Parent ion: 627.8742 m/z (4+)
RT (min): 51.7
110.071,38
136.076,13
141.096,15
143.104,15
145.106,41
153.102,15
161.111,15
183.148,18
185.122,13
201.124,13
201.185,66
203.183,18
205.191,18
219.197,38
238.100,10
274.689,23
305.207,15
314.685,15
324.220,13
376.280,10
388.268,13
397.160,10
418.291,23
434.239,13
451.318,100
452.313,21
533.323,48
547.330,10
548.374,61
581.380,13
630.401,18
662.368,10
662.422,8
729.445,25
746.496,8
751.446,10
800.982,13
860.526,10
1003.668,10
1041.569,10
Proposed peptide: [iTRAQ8plex]-IDPVPNTHPLLVFVNPK[iTRAQ8plex] (prob. 0.99)
Modifications: an iTRAQ 8-plex tag on the N-terminus and an iTRAQ 8-plex tag on K17 | Share of listed intensity explained: 42% | Bonds covered: 9 of 16 | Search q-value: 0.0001 | Protein: Diacylglycerol kinase alpha (DGKA, P23743) | Taxon: Homo sapiens
Marked peaks: 110.071 H immonium, 274.689 y2++, 418.291 b1, 451.318 y1, 533.323 b2, 548.374 y2, 662.422 y3, 729.445 b4, 751.446 b11++, 800.982 b12++, 1041.569 b7

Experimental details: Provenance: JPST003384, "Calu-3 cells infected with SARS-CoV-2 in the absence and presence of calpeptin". The sample analysed here came from Homo sapiens. Experimental condition: strain: Calu-3; material: cells. The protease used was trypsin. The instrument was TripleTOF 5600.